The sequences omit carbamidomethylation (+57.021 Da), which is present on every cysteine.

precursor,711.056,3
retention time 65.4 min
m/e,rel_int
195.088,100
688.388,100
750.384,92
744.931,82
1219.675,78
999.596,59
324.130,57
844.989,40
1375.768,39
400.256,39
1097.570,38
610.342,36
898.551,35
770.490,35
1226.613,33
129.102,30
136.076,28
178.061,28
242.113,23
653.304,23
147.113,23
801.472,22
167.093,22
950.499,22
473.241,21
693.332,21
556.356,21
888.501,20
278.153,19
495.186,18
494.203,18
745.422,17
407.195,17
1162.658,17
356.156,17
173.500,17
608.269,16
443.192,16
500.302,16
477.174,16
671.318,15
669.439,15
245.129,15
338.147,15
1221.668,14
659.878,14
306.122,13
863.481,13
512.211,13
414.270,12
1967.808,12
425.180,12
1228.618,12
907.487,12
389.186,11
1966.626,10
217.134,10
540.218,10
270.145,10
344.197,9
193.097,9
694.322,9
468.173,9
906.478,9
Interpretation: (+27.99)-VNNSSLIGVGYTQTLRPGVK [0.85]
Modifications: formylation on the N-terminus; Chemical formula: C93H155N27O30; Monoisotopic mass: 2130.1433 Da; Explained intensity: 51%; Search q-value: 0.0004; Organism: Mus musculus; Neutral mass: 2130.146 Da; Residues whose order the peaks leave open: V1-N2, P17-V19
Peaks accounted for: 129.102 [y1-H2O], 136.076 [Imm-Y], 147.113 [y1], 242.113 [b2], 338.147 [b3-H2O], 356.156 [b3], 400.256 [y4], 425.180 [b4-H2O], 443.192 [b4], 500.302 [y9++], 512.211 [b5-H2O], 556.356 [y5], 610.342 [y11++], 659.878 [y12++], 669.439 [y6], 688.388 [y13++], 744.931 [y14++], 770.490 [y7], 801.472 [y15++], 844.989 [y16++], 888.501 [y17++], 898.551 [y8], 999.596 [y9], 1162.658 [y10], 1219.675 [y11], 1375.768 [y13]

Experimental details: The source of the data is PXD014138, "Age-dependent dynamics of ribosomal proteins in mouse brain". In terms of species, the sample is from Mus musculus. The sample: strain: CD-1 IGS. Digested with trypsin. The instrument was Orbitrap Fusion.